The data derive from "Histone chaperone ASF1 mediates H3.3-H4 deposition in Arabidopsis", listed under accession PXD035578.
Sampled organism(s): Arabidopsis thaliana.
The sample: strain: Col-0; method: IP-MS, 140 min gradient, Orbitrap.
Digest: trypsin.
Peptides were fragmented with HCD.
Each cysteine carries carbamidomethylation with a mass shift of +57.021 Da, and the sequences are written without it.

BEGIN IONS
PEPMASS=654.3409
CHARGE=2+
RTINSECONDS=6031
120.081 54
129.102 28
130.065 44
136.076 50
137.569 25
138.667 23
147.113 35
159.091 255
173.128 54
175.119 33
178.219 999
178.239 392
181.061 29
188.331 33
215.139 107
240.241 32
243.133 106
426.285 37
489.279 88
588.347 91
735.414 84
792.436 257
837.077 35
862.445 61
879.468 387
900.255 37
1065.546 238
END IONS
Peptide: LEWSGFVLNSR (confidence 0.99)
Modified residues: none
Chemical formula: C60H90N16O17
Matched intensity: 49%
Bonds covered: 7 of 10
Neutral mass: 1306.667 Da
Fragment ions: F immonium (120.081), W immonium (159.091), y1 (175.119), a2 (215.139), b2 (243.133), y4 (489.279), y5 (588.347), y6 (735.414), y7 (792.436), y8-NH3 (862.445), y8 (879.468), y9 (1065.546)